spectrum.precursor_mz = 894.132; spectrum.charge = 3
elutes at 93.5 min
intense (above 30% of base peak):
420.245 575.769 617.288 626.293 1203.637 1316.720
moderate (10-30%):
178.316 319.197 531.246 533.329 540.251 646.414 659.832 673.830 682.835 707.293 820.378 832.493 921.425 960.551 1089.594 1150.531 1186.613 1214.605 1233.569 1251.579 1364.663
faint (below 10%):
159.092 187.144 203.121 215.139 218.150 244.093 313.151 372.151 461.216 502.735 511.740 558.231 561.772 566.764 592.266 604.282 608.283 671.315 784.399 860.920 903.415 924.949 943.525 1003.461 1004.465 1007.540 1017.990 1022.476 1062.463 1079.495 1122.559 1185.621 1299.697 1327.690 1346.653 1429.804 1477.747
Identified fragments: {"218.150": "y2 +AK", "319.197": "y3 +T", "420.245": "y4 +T", "533.329": "y5 +L", "646.414": "y6 +L", "832.493": "y7 +W", "960.551": "y8 +Q", "1089.594": "y9 +E", "1203.637": "y10 +N", "1316.720": "y11 +I", "1429.804": "y12 +L", "592.266": "b5", "707.293": "b6 +N[+0.9840]", "820.378": "b7 +L", "921.425": "b8 +T", "461.216": "b8²⁺", "1022.476": "b9 +T", "511.740": "b9²⁺", "1079.495": "b10 +G", "540.251": "b10²⁺", "1150.531": "b11 +A", "575.769": "b11²⁺", "1251.579": "b12 +T", "626.293": "b12²⁺", "1364.663": "b13 +L", "682.835": "b13²⁺", "1477.747": "b14 +I", "860.920": "b16²⁺ +NE", "924.949": "b17²⁺ +Q", "1017.990": "b18²⁺ +W", "943.525": "y8-NH3", "1185.621": "y10-H2O", "1186.613": "y10-NH3", "1299.697": "y11-NH3", "903.415": "b8-H2O", "1004.465": "b9-H2O", "502.735": "b9-H2O²⁺", "1062.463": "b10-NH3", "531.246": "b10-H2O²⁺", "566.764": "b11-H2O²⁺", "1233.569": "b12-H2O", "617.288": "b12-H2O²⁺", "1346.653": "b13-H2O", "673.830": "b13-H2O²⁺", "1122.559": "b20-NH3²⁺", "203.121": "a2", "187.144": "internal LT-CO", "215.139": "internal LT", "244.093": "internal NE", "372.151": "internal NEQ", "558.231": "internal NEQW", "159.092": "imm(W)"}
Peptide: MVSHHN[+0.9840]LTTGATLINEQWLLTTAK
Confidence: 98%
Mods: deamidation on N6
Chemical formula: C118H190N32O37S
Cleavages seen: 18 of 23
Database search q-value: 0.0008
Neutral mass: 2679.374 Da

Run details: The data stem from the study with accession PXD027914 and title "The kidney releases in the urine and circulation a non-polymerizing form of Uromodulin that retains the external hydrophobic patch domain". organism=Homo sapiens. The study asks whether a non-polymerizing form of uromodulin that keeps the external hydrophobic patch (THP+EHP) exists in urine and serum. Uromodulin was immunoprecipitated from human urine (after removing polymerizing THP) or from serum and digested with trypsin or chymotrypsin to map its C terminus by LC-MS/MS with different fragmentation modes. Experimental condition: method: Orbitrap Fusion Lumos, trypsin digest, EThcD. The proteins underwent trypsin digestion. Frag. method: HCD.